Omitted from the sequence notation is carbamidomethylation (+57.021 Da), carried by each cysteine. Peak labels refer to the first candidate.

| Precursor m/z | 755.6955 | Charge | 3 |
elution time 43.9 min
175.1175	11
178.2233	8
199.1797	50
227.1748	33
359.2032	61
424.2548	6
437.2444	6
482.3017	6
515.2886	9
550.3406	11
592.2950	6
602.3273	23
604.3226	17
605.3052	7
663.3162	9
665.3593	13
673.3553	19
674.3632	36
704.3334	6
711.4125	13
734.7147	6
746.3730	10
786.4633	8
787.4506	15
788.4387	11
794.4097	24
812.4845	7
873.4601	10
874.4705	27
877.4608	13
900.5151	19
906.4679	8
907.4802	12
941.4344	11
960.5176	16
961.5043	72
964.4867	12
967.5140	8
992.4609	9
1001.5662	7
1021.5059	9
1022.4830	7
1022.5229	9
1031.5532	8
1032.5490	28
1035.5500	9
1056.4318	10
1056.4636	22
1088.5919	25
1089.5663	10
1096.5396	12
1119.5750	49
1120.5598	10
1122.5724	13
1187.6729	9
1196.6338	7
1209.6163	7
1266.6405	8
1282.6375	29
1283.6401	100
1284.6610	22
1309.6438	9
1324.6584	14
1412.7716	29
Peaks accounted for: {"y1 +R": 175.1175, "y3 +YV": 437.2444, "y4 +L": 550.3406, "y5 +D": 665.3593, "y6 +E": 794.4097, "y7 +M[+15.9949]": 941.4344, "y8 +D": 1056.4636, "b10": 1096.5396, "b11 +L": 1209.6163, "b11²⁺": 605.3052, "b12 +D": 1324.6584, "y8-CH4SO": 992.4609}
Shortlist:
1. LKDAHSSLDELDM[+15.9949]EDLYVR | 0.90
Precursor mass error: +0.7 ppm
Matched intensity: 13%
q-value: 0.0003
Neutral mass: 2264.065 Da
Probably mixed in: VPQVSTPTLVEVSR (2+), giving b4 424.2548, y8 900.5151, y9 1001.5662, y10 1088.5919, y13 1412.7716

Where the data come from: The biological material was derived from Drosophila melanogaster. The sample: strain: S2 cells; material: nuclear extract; extract: immunoprecipitation eluate. Protein digestion was performed with trypsin. Data acquired on Orbitrap Fusion Lumos.